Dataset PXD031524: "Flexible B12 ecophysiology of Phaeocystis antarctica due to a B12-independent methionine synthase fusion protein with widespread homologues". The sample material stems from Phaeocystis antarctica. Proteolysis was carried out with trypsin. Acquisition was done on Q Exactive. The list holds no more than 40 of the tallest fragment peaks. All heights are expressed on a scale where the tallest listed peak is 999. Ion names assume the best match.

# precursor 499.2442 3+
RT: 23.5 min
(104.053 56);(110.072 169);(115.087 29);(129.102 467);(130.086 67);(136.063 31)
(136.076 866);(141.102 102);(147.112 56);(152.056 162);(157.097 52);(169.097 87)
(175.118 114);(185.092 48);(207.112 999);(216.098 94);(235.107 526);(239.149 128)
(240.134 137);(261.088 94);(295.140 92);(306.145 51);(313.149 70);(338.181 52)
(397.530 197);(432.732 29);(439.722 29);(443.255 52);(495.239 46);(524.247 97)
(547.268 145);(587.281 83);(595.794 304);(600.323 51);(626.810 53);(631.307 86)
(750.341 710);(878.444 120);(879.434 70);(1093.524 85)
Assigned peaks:
338.18 y2 +RY
524.25 y4 +GE
750.34 y6 +PE
878.44 y7 +K
439.72 y7++
1093.52 y9 +SQ
547.27 y9++
595.79 y10++ +P
397.53 y10+++
631.31 y11++ +A
235.11 b2 +AY
306.15 b3 +A
495.24 y8-NH3++
587.28 y10-NH3++
207.11 a2
141.10 internal AP-CO
157.10 internal PS-CO
169.10 internal AP
185.09 internal PS
216.10 internal SQ
295.14 internal PSQ-H2O
313.15 internal PSQ
136.08 Imm-Y
Peptide call: AYAPSQKPEGERY, near certain
Modifications: none
Chemical formula: C66H98N18O22
Theoretical neutral mass: 1494.7103 Da
Precursor mass error: +0.3 ppm
Protein's organism: Phaeocystis antarctica
Neutral mass: 1494.711 Da
Termini: one end was not made by the enzyme